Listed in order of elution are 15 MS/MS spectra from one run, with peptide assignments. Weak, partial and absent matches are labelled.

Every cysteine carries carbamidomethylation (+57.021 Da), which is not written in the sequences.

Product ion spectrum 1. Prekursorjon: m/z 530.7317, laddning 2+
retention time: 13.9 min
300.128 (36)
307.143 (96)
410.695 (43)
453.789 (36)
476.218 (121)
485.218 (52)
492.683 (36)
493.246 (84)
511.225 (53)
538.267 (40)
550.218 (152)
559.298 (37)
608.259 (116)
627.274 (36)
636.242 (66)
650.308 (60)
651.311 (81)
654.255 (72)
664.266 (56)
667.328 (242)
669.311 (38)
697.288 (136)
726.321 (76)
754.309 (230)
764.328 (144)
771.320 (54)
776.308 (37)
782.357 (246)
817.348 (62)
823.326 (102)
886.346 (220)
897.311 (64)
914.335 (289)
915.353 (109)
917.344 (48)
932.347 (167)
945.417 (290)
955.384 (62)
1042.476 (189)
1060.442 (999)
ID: no confident match
Precursor neutral mass: 1059.449 Da

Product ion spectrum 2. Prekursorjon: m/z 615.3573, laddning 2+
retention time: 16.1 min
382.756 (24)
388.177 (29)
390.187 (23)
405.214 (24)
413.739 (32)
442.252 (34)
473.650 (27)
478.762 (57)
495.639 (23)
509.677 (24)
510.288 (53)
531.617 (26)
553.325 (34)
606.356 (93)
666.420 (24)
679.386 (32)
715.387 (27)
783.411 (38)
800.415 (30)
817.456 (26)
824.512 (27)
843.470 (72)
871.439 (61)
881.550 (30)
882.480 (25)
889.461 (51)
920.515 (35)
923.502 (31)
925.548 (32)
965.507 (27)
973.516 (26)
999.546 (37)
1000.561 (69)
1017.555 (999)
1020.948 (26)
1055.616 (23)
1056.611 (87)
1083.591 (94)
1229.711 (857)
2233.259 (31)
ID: IVPSRITGTSAK
Match confidence: leaning, 65%
Runners-up: another sequence or form (doubtful, 35%)
Precursor neutral mass: 1228.700 Da
Annotation: y9 (920.515) | y10 (1017.555) | b6 (666.420) | b8 (824.512) | b9 (925.548) | y10-H2O (999.546) | y10-NH3 (1000.561) | p-H2O^2 (606.356)

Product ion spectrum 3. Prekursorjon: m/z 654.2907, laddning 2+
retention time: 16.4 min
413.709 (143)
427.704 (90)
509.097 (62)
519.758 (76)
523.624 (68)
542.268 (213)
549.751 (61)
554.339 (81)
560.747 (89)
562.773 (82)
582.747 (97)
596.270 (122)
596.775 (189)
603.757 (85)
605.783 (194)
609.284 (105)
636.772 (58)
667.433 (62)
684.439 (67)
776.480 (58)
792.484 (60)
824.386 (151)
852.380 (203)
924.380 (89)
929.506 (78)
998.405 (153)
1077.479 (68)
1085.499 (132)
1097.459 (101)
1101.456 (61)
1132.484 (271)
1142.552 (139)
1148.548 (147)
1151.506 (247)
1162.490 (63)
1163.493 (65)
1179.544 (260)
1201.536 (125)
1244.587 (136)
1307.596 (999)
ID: unassigned
Precursor neutral mass: 1306.567 Da

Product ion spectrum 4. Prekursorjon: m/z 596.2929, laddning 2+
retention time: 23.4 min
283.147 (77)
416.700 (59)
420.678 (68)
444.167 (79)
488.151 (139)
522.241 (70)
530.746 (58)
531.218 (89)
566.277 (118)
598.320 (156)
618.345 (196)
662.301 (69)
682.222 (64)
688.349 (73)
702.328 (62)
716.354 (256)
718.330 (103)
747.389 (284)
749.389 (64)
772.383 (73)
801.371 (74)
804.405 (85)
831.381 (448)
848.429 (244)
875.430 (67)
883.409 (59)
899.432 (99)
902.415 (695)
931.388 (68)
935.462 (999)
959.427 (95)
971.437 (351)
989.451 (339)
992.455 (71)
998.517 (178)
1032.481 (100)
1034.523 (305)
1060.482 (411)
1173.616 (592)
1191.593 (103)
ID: not identified
Precursor neutral mass: 1190.571 Da

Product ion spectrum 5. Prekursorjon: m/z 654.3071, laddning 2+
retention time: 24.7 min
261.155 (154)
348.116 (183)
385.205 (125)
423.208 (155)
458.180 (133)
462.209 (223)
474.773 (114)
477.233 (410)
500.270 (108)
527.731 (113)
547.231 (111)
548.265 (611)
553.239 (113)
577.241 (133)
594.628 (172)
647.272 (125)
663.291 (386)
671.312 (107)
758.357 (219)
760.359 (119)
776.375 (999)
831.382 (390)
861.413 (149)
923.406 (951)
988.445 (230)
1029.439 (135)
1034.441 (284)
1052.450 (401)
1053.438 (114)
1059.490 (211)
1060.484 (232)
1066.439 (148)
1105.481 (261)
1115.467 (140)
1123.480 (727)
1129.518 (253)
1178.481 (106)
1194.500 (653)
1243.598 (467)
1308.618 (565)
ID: unassigned
Precursor neutral mass: 1306.600 Da

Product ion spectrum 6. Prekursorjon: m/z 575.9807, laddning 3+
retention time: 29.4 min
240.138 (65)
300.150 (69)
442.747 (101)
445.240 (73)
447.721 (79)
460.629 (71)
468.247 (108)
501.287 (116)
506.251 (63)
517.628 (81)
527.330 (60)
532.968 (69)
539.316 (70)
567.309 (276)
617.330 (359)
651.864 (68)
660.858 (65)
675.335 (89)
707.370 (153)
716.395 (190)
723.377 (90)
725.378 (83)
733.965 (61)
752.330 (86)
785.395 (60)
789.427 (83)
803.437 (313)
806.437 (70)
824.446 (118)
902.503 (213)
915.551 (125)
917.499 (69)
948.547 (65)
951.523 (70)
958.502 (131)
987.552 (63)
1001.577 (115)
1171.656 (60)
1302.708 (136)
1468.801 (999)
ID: unidentified
Precursor neutral mass: 1724.920 Da

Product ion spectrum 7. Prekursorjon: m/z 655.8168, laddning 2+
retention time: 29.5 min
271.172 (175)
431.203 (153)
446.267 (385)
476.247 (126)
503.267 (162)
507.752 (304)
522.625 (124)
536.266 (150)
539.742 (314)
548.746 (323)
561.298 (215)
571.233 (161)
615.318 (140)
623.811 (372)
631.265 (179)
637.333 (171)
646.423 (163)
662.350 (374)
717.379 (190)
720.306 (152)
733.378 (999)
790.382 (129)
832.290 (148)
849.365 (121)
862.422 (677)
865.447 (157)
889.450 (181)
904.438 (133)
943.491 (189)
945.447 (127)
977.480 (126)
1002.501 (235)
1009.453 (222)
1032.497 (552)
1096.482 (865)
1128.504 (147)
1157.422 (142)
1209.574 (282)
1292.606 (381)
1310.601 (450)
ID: no reliable match
Precursor neutral mass: 1309.619 Da

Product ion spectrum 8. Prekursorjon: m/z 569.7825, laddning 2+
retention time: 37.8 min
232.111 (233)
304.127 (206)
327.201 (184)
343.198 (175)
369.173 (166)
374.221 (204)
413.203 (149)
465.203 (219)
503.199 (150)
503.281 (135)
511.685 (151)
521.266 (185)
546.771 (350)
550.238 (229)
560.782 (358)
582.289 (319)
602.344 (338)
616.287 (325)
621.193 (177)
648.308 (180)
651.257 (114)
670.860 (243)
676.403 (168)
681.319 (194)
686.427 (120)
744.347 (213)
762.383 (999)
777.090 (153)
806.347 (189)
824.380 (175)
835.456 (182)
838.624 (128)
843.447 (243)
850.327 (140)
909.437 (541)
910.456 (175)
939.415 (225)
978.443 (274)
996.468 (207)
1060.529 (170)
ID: AASFCVNEIK
Match confidence: fairly confident, 90%
PTMs: only the fixed ones | Calculated mass: 1137.5488 Da | Precursor error: +1.4 ppm | Matched intensity: 27% | Bond coverage: 5 of 9 | Precursor neutral mass: 1137.550 Da
Annotation: y4 (503.281) | y5 (602.344) | y6 (762.383) | y7 (909.437) | y8 (996.468) | y8-H2O (978.443)

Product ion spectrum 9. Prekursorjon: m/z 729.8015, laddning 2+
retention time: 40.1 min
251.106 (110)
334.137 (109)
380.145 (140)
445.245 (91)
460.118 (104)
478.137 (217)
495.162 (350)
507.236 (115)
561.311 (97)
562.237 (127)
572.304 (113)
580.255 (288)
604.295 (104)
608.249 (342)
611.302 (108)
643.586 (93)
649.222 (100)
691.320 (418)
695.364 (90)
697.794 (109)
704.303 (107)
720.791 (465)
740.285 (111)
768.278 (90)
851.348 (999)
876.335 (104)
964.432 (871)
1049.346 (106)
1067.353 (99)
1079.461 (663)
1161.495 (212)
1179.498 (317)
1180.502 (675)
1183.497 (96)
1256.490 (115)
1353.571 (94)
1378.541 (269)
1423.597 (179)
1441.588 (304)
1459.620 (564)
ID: not identified
Precursor neutral mass: 1457.588 Da

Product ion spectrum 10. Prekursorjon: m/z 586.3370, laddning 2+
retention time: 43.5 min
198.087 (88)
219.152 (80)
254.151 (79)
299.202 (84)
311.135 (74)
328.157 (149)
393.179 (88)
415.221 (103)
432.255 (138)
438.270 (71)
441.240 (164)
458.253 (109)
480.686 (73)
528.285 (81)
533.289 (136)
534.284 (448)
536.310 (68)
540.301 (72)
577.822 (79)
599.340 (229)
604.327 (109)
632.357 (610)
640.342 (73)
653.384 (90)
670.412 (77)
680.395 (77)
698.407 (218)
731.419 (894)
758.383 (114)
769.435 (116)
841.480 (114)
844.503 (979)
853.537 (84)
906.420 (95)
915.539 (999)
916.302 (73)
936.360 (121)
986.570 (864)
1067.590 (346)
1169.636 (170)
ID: unidentified
Precursor neutral mass: 1170.659 Da

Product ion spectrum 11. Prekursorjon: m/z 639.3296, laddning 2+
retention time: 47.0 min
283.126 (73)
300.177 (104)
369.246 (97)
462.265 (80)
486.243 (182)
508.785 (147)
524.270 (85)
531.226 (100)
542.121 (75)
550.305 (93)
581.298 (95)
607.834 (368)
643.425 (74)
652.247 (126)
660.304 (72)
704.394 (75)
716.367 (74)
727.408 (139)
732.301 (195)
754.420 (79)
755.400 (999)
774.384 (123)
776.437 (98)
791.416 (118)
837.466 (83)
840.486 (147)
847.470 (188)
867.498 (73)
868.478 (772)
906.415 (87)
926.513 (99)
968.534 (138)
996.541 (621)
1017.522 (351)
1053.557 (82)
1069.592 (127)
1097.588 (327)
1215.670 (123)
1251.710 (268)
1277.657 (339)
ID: unknown
Precursor neutral mass: 1276.645 Da

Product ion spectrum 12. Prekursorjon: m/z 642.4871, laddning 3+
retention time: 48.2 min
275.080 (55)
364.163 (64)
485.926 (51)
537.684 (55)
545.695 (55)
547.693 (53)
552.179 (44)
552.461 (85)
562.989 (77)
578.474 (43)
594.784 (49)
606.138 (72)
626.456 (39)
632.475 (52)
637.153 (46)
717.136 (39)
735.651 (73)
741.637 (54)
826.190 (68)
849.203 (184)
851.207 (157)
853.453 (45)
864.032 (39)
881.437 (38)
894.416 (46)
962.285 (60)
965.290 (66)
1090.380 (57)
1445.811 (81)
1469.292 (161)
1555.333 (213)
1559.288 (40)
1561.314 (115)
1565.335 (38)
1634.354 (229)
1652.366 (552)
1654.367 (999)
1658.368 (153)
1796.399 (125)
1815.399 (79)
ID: not identified
Precursor neutral mass: 1924.439 Da

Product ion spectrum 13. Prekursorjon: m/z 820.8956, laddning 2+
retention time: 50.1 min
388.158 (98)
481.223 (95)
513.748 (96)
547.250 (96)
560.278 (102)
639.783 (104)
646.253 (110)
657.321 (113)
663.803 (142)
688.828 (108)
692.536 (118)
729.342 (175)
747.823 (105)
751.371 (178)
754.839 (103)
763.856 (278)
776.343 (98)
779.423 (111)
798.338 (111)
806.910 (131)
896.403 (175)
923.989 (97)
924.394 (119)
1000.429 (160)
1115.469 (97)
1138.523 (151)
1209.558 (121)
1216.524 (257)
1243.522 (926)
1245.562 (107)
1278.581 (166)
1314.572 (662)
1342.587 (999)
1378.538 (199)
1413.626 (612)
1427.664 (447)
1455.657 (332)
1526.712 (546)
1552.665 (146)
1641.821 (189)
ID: no confident match
Precursor neutral mass: 1639.777 Da

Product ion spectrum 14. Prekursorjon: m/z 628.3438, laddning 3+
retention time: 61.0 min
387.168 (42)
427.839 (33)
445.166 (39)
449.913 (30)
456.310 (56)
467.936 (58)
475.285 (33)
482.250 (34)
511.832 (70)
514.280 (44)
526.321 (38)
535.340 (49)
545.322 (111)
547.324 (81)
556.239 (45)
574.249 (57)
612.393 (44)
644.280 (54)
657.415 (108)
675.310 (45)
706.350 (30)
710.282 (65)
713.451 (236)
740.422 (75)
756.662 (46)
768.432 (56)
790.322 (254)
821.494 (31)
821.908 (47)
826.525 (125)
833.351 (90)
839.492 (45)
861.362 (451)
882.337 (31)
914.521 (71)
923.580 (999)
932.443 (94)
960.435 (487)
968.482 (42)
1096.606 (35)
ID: unidentified
Precursor neutral mass: 1882.010 Da

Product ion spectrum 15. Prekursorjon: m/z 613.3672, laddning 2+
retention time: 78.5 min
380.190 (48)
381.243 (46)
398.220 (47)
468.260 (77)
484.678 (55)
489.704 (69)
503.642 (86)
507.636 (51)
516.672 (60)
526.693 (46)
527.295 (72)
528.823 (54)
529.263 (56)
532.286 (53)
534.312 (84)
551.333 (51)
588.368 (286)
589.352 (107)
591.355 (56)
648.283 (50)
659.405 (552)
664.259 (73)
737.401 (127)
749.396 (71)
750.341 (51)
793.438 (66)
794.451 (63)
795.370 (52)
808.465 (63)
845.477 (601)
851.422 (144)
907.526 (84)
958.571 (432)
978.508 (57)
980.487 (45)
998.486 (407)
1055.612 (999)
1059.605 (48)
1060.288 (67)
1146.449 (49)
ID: unknown
Precursor neutral mass: 1224.720 Da

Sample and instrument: Proteins were subjected to digestion with trypsin. What were the spectra measured on? timsTOF Pro.